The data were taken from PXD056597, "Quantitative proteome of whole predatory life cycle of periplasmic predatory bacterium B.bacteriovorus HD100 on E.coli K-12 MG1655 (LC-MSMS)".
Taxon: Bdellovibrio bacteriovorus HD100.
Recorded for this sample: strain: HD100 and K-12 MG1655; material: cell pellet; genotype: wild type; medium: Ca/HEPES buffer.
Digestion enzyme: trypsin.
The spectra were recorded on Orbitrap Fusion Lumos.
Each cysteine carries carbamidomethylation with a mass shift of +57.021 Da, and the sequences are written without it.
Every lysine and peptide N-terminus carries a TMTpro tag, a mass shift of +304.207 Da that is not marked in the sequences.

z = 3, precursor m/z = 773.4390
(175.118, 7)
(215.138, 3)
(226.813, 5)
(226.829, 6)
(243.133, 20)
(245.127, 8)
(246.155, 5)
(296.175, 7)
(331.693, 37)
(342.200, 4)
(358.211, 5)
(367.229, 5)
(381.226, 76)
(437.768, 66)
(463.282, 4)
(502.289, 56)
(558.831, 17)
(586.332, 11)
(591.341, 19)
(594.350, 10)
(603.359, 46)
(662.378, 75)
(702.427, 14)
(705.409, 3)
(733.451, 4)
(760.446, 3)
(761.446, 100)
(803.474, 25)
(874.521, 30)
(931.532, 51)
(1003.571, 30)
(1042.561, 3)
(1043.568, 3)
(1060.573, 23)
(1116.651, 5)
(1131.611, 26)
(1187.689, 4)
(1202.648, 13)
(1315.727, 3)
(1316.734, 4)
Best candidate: SAQAVIELAAEGATVPFIAR
Match probability: 0.99
Mods: only the fixed ones | Chemical formula: C98[13C]7H173N25[15N]2O31 | Calculated monoisotopic mass: 2317.2966 Da | Explained intensity: 65% | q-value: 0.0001 | Protein match: S1 motif domain-containing protein (Bd0954, Q6MPA5) | Residues: 20-39 | Measured neutral mass: 2317.295 Da | Order taken from the database: S1-A2, G12-A13, P16-I18
What each peak is: y1 (175.118) | y2 (246.155) | y5 (603.359) | y6 (702.427) | y7 (803.474) | y9 (931.532) | y10 (1060.573) | y11 (1131.611) | y12 (1202.648) | y13 (1315.727) | b2 (463.282) | b3 (591.341) | b4 (662.378) | b5 (761.446) | b6 (874.521) | b7 (1003.571) | b8 (1116.651) | b9 (1187.689) | y5-NH3 (586.332) | y10-H2O (1042.561) | a5 (733.451) | int IE-CO (215.138) | int IE (243.133) | int PF (245.127) | int VIE (342.200) | int PFI (358.211) | y10-H2O iso1 (1043.568) | y13 iso1 (1316.734)